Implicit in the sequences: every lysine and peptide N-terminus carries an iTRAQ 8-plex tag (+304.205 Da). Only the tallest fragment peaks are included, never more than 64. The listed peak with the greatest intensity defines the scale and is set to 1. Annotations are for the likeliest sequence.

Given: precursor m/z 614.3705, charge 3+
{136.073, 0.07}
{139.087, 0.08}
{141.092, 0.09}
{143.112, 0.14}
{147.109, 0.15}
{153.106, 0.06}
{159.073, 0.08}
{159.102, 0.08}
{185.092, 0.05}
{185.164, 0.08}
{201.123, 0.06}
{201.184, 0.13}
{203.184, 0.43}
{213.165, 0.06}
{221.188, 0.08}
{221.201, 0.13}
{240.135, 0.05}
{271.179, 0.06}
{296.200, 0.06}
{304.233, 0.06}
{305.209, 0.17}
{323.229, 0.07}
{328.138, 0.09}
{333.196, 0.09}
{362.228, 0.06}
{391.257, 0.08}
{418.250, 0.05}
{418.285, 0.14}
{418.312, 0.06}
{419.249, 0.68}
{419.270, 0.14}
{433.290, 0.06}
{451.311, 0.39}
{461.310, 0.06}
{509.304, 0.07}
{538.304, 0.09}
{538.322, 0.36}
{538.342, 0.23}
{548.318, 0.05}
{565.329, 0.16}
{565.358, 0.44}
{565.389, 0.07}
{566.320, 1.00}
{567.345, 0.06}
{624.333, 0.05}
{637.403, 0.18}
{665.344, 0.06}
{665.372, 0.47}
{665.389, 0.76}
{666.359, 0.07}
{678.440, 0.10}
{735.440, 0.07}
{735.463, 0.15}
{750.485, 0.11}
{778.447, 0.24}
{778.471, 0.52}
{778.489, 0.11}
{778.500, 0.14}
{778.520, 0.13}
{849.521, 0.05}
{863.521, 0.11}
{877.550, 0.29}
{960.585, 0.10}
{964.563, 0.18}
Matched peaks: 451.31 = y1+ +K; 565.36 = y2+ +N; 678.44 = y3+ +L; 735.46 = y4+ +G; 863.52 = y6+ +GA; 964.56 = y7+ +T; 419.25 = b1+ +N; 566.32 = b2+ +F; 665.39 = b3+ +V; 778.47 = b4+ +L; 877.55 = b5+ +V; 548.32 = b2-H2O+; 960.59 = b6-H2O+; 391.26 = a1+; 538.32 = a2+; 637.40 = a3+; 750.49 = a4+; 159.07 = internal-TG; 201.12 = internal-VT; 305.21 = tag ion
Proposed sequence: NFVLVTGAGLNK (0.99)
Mods: only the fixed ones
Formula: C70[13C]14H141N21[15N]2O22
Theoretical neutral mass: 1840.1032 Da
Precursor error: -7.3 ppm
Intensity explained: 55%
Bond coverage: 10 of 11
Protein: Large ribosomal subunit protein eL14 (rpl14e, A0A097QTJ4)
Protein positions: 31-42
Species: Thermococcus eurythermalis
Observed mass: 1840.090 Da
Order not fixed by the main ion series: G7-A8

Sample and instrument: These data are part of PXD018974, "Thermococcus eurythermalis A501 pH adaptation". The biological source of the sample is Thermococcus eurythermalis. The proteins had been digested by trypsin. What were the spectra measured on? TripleTOF 5600.